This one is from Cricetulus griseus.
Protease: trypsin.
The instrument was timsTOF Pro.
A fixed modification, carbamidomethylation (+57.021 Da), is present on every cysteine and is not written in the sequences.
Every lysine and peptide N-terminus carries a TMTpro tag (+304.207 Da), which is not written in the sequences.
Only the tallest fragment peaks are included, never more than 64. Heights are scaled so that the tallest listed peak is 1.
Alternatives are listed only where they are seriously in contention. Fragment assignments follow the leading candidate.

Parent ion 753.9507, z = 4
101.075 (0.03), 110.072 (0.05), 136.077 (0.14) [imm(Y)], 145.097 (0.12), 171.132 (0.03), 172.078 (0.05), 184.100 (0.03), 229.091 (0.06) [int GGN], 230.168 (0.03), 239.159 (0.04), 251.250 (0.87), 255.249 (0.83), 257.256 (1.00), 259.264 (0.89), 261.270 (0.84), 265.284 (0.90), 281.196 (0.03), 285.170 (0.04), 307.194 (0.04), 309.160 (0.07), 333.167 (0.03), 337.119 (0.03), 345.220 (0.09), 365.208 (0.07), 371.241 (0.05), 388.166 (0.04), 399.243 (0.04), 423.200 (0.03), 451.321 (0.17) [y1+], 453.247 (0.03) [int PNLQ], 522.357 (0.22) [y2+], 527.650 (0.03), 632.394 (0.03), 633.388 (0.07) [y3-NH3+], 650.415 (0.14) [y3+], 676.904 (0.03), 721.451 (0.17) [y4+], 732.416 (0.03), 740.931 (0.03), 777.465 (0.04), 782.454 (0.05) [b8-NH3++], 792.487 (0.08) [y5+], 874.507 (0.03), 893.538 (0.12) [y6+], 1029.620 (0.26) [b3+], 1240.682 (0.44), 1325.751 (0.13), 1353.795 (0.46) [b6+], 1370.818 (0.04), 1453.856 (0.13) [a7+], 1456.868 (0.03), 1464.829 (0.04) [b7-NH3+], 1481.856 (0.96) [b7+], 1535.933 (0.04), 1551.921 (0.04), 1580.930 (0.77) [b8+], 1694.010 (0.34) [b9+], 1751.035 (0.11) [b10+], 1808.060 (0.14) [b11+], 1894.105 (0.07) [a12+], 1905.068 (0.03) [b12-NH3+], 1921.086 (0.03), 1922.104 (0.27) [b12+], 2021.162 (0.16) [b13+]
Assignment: EKYPNLQVIGGNVVTAAQAK
Assignment confidence: 0.99
Formula: C117[13C]21H229N29[15N]6O38; Theoretical neutral mass: 3011.7589 Da; Matched intensity: 41%; Cleavages seen: 15 of 19; Precursor neutral mass: 3011.774 Da